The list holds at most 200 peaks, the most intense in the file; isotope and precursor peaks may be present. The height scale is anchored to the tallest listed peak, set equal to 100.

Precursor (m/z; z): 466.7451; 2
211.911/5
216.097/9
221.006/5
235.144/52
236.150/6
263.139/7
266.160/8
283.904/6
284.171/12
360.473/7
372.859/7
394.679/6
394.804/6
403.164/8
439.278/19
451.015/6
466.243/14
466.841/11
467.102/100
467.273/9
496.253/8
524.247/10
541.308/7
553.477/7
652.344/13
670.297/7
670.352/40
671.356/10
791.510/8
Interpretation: YVEGSLHK
Chance of being right: 90%
Theoretical neutral mass: 931.4763 Da | Precursor error: -0.7 ppm | Matched intensity: 38% | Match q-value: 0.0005 | Species: Chlorobaculum tepidum | Observed mass: 931.476 Da
Fragment assignments: 235.14 a2, 236.15 a2 13C, 263.14 b2, 266.16 y2-H2O, 284.17 y2, 541.31 y5, 652.34 y6-H2O, 670.35 y6, 671.36 y6 13C

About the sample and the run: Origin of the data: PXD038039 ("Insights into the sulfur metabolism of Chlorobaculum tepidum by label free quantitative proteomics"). The sample derives from Chlorobaculum tepidum TLS. Digestion was done with trypsin. Note that fragmentation was by HCD.